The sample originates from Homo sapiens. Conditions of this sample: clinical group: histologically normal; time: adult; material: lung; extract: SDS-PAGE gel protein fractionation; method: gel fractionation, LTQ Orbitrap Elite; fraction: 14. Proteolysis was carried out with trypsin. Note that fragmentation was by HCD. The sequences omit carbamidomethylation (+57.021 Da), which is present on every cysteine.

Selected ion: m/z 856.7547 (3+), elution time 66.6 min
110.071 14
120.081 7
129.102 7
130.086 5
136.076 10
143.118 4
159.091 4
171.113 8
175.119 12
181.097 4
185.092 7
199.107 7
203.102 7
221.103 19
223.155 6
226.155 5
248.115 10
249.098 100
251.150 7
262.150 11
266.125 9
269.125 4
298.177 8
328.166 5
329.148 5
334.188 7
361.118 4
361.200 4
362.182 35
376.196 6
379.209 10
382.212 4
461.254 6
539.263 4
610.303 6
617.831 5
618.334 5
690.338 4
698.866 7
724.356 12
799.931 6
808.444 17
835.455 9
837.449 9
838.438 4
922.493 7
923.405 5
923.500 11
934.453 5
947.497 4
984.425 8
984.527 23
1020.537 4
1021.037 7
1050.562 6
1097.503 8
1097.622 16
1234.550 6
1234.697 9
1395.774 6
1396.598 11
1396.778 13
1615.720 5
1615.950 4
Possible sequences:
- QHIVNDMNPGN[Deamidated]LHLFINAYNSR [0.30]
- QHIVN[Deamidated]DMNPGNLHLFINAYNSR [0.20]
- QHIVNDMNPGNLHLFINAYNSR picked at isotope +1 [0.20]
- QHIVNDMN[Deamidated]PGNLHLFINAYNSR [0.15]
From protein: Protein NDRG1 (NDRG1, Q92597); Residues: 213-234; Organism: Homo sapiens
Fragment matches (first sequence): 249.10 = b2-17 | 362.18 = b3-17 | 110.07 = Imm-H | 175.12 = y1 | 262.15 = y2 | 248.12 = b2-18 | 379.21 = b3 | 136.08 = Imm-Y | 266.13 = b2 | 120.08 = Imm-F | 251.15 = int(HI) | 376.20 = y3 | 461.25 = b4-17 | 223.16 = int(HI-28) | 610.30 = y5 | 618.33 = y10^2 13C | 329.15 = int(VND) | 617.83 = y10^2 | 539.26 = y4 | 269.13 = int(NPG) | 361.12 = int(NDM) | 361.20 = b3-18